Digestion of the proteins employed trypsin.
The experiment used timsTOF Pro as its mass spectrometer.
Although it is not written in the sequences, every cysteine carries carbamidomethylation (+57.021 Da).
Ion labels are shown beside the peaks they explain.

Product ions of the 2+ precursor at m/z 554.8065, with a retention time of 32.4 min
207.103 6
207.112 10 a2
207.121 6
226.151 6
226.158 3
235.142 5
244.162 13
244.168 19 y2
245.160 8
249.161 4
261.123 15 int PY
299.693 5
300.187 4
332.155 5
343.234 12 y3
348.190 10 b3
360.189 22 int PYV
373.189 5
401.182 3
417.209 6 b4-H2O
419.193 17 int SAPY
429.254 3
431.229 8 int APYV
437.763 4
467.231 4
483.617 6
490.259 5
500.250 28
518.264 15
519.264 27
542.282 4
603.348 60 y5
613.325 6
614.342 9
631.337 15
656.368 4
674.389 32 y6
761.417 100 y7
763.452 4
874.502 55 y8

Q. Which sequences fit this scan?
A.
- AYLSAPYVPK - 0.99